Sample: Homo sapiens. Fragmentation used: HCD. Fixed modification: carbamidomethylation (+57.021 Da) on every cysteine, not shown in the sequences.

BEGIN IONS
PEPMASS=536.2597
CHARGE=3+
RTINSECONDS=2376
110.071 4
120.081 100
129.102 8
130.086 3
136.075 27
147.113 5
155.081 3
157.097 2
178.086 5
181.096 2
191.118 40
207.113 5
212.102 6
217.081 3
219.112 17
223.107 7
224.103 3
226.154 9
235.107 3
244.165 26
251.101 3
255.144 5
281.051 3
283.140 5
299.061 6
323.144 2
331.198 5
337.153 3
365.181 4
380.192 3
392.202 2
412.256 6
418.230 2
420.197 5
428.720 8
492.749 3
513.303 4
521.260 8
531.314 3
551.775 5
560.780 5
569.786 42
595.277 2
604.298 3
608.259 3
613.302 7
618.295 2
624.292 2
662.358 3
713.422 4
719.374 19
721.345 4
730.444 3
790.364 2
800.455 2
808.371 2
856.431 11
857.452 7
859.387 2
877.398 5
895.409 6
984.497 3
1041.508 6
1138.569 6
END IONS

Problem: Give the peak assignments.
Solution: 147.113 -> y_1, 244.165 -> y_2, 331.198 -> y_3, 418.230 -> y_4, 531.314 -> y_5, 662.358 -> y_6, 719.374 -> y_7, 856.431 -> y_8, 428.720 -> y_8++, 984.497 -> y_10, 492.749 -> y_10++, 1041.508 -> y_11, 521.260 -> y_11++, 1138.569 -> y_12, 569.786 -> y_12++, 613.302 -> y_13++, 219.112 -> b_2, 595.277 -> b_12++, 129.102 -> y_1-H2O, 130.086 -> y_1-NH3, 226.154 -> y_2-H2O, 157.097 -> y_3-H2O++, 513.303 -> y_5-H2O, 560.780 -> y_12-H2O++, 604.298 -> y_13-H2O++, 721.345 -> y_15-H2O++, 191.118 -> a_2, 155.081 -> int. PG, 207.113 -> int. AY-CO, 212.102 -> int. PGG, 223.107 -> int. YS-CO, 235.107 -> int. AY, 251.101 -> int. YS, 283.140 -> int. PGGA, 323.144 -> int. GGAH, 420.197 -> int. PGGAH, 110.071 -> immonium H, 120.081 -> immonium F, 136.075 -> immonium Y

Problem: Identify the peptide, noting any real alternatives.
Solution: FAYSPGGAHGMLSSPK (99%)

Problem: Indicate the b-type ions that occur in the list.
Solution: b2 and b12.

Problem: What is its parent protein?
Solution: AT-rich interactive domain-containing protein 3A (ARID3A, Q99856), residues 359 to 374.

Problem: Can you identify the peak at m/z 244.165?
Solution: What appears at m/z 244.165 is y_2, namely the last 2 residues (PK), charge 1+.

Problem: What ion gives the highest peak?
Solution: Ion immonium F is the peak at m/z 120.081: the immonium ion of phenylalanine.